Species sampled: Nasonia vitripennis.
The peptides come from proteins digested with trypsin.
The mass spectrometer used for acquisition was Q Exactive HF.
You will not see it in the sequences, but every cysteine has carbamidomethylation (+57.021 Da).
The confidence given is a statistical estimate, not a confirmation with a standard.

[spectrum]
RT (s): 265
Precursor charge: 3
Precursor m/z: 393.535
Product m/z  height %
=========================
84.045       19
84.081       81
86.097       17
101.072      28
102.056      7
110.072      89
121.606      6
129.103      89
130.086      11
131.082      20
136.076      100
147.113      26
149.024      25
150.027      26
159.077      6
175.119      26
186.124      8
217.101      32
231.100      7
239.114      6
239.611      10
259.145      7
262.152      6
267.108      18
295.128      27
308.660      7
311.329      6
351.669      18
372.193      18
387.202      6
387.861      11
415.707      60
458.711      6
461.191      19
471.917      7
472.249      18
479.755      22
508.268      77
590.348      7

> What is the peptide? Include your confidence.
HEGHQLQTTK, highly likely

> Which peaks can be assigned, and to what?
- immonium E-18, 84.045
- immonium K-17, 84.081
- immonium L/I, 86.097
- immonium Q, 101.072
- immonium E, 102.056
- immonium H, 110.072
- y1-18, 129.103
- y1-17, 130.086
- y1, 147.113
- b4(2+), 231.100
- a2, 239.114
- b2, 267.108
- b5(2+), 295.128
- b6(2+), 351.669
- prec-17(3+), 387.861
- b4, 461.191
- y5, 590.348